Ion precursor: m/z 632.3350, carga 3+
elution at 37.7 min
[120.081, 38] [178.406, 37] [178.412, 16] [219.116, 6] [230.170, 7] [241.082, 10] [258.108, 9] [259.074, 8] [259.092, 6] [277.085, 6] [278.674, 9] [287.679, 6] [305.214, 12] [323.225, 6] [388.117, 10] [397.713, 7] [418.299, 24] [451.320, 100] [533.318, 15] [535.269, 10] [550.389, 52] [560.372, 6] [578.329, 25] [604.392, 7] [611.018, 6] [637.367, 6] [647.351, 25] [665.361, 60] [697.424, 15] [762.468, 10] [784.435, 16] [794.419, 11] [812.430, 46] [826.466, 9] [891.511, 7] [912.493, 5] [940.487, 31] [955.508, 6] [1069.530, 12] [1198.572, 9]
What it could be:
  [TMTpro]-LC[Carbamidomethyl]SFQEEM[Oxidation]VK[TMTpro]: 99%
Mods: a TMTpro tag on the N-terminus, carbamidomethylation on C2, oxidation on M8 and a TMTpro tag on K10; Molecular formula: C70[13C]14H137N15[15N]4O25S2; Precursor error: +0.3 ppm; Share of listed intensity explained: 79%; Cleavages seen: 9 of 9; Organism: Homo sapiens; Observed mass: 1893.983 Da; Order not shown by the fragments: none
What each peak is:
[120.081, 38][immonium F] [178.406, 37][?] [178.412, 16][?] [219.116, 6][?] [230.170, 7][?] [241.082, 10][internal EE-H2O] [258.108, 9][internal QE] [259.074, 8][internal EM[Oxidation]-H2O] [259.092, 6][internal EE] [277.085, 6][internal EM[Oxidation]] [278.674, 9][?] [287.679, 6][?] [305.214, 12][cleaved tag] [323.225, 6][?] [388.117, 10][?] [397.713, 7][?] [418.299, 24][b1] [451.320, 100][y1] [533.318, 15][?] [535.269, 10][?] [550.389, 52][y2] [560.372, 6][?] [578.329, 25][b2] [604.392, 7][?] [611.018, 6][?] [637.367, 6][a3] [647.351, 25][b3-H2O] [665.361, 60][b3] [697.424, 15][y3] [762.468, 10][y4-CH4SO] [784.435, 16][a4] [794.419, 11][b4-H2O] [812.430, 46][b4] [826.466, 9][y4] [891.511, 7][y5-CH4SO] [912.493, 5][a5] [940.487, 31][b5] [955.508, 6][y5] [1069.530, 12][b6] [1198.572, 9][b7]

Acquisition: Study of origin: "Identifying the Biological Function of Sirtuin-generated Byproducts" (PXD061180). The sample was taken from Homo sapiens. Sample conditions: strain: HCT116; material: cell lysate; extract: soluble fraction after 48-58 °C heat gradient; multiplexed treatments: water control, O-acetyl-ADP-ribose, ADP-ribose, nicotinamide, NAD, AMP (1 mM each). Protease for the digest: trypsin. Precursors were fragmented using HCD; instrument: Orbitrap Fusion Lumos.